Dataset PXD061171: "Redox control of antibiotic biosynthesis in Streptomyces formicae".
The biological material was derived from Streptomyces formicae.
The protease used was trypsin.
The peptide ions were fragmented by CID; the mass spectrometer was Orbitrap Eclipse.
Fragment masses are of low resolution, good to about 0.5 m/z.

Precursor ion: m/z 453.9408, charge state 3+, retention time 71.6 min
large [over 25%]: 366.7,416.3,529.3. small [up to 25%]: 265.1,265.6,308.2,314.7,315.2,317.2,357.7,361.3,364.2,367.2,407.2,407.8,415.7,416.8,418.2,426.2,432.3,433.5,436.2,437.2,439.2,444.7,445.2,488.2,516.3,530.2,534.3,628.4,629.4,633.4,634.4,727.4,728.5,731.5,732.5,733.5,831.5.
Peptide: (tmtpro)-AGTVVVPAWR
Conf.: very strong
Lower-ranked matches: none in contention
Formula: C57[13C]7H103N15[15N]2O15; Monoisotopic mass: 1358.7995 Da; Mass error: +0.8 ppm; Share of listed intensity explained: 81%; Bond coverage: 6 of 9; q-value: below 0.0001; Residues whose order the peaks leave open: A1-T3, W9-R10
Fragment annotation: y4^2 265.1; y5^2 314.7; y2 361.3; y6^2 364.2; b5^2 366.7; b6-H2O^2 407.2; b6^2 416.3; y3 432.3; y4 529.3; y4 M+1 530.2; b3 534.3; y5 628.4; y5 M+1 629.4; b4 633.4; b4 M+1 634.4; y6 727.4; y6 M+1 728.5; b5 732.5; b5 M+1 733.5; b6 831.5